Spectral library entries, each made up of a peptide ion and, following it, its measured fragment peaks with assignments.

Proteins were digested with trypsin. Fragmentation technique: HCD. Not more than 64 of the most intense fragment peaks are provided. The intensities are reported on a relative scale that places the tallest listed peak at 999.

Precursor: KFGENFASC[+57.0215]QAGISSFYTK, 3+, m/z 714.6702
101.071	103	Q immonium
105.066	115	?
110.072	98	?
120.081	484	F immonium
129.103	495	y1-H2O
130.086	67	y1-NH3
133.043	300	C(cam) immonium
136.076	284	Y immonium
143.118	118	?
147.113	150	y1
175.119	63	?
178.065	145	?
198.087	60	?
212.103	57	?
230.150	75	y2-H2O
234.124	61	int NF-CO
240.134	62	int GIS-H2O
244.166	61	?
248.070	168	int SC[+57.0215]
248.161	338	y2
249.160	135	?
258.145	65	int GIS
262.119	64	int NF
265.118	70	int YT
289.097	235	int C[+57.0215]Q
303.177	216	?
304.129	148	int SSF-H2O
309.156	54	?
322.140	86	int SSF
325.187	68	?
327.166	92	?
333.156	63	int NFA
334.139	64	int FGE
355.161	67	?
362.176	67	b6++
376.129	112	int SC[+57.0215]Q
397.695	66	b7++
411.224	349	y3
447.165	59	int ASC[+57.0215]Q
448.186	84	int FGEN
462.235	66	b4
558.294	167	y4
559.251	111	b5-NH3
576.280	197	b5
595.252	68	?
645.325	225	y5
706.322	68	b6-NH3
723.347	403	b6
732.357	926	y6
777.360	73	b7-NH3
794.383	397	b7
844.413	85	?
845.441	186	y7
863.404	128	b8-H2O
874.448	85	?
881.416	340	b8
884.448	66	y8-H2O
902.462	999	y8
973.499	471	y9
1011.499	91	?
1041.445	119	b9
1084.534	150	y10-NH3
1101.553	71	y10
1297.559	78	b12
Confidence: 99%